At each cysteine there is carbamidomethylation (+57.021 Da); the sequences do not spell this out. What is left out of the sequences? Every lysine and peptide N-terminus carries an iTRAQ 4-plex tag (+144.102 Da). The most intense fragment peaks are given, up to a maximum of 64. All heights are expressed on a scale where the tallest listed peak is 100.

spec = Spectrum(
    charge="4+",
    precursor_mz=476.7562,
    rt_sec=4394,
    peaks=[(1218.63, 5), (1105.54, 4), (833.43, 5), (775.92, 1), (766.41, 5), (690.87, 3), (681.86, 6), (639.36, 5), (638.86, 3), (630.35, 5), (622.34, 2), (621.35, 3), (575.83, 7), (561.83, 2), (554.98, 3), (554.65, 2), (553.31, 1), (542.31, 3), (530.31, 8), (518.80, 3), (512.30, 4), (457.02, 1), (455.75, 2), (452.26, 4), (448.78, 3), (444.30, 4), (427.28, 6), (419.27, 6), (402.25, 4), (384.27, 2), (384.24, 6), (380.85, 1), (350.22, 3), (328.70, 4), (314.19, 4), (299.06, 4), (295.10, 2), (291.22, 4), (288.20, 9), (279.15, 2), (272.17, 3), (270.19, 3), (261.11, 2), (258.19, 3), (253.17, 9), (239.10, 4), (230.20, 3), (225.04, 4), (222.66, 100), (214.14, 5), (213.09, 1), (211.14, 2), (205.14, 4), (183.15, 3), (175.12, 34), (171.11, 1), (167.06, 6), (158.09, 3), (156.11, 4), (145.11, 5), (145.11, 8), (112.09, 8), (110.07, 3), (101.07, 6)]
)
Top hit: LGSQPIRAS(ph)NPDLRR
Probability: 99%
Next best: n/a
Mods: phosphorylation on S9; Chemical formula: C74[13C]3H135N27[15N]O26P; Calculated monoisotopic mass: 1902.9911 Da; Share of listed intensity explained: 68%; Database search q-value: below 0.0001; Measured neutral mass: 1902.996 Da; Residues whose order the peaks leave open: G2-S3, P5-R7, A8-N10, P11-D12, L13-R14
Marked peaks:
| m/z | ion |
|---|---|
| 101.07 | imm Q |
| 112.09 | imm R-NH3 |
| 145.11 | cleaved tag |
| 158.09 | y1-NH3 |
| 175.12 | y1 |
| 183.15 | int. PI-CO |
| 211.14 | int. PI |
| 213.09 | int. PD |
| 214.14 | y3-NH3 2+ |
| 222.66 | y3 2+ |
| 230.20 | a1 |
| 258.19 | b1 |
| 270.19 | int. IR |
| 314.19 | y2-NH3 |
| 328.70 | y5 2+ |
| 384.24 | b3-H2O |
| 402.25 | b3 |
| 427.28 | y3-NH3 |
| 444.30 | y3 |
| 448.78 | b7 2+ |
| 452.26 | p-H3PO4 4+ |
| 455.75 | y8-H3PO4 2+ |
| 512.30 | b4-H2O |
| 518.80 | b9-H3PO4 2+ |
| 530.31 | b4 |
| 542.31 | y4-NH3 |
| 575.83 | b10-H3PO4 2+ |
| 638.86 | y11-H3PO4 2+ |
| 639.36 | y5-NH3 |
| 681.86 | b12-H3PO4 2+ |

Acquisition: The sample was prepared from Mus musculus. The protease here was trypsin. Instrument of acquisition: Q Exactive.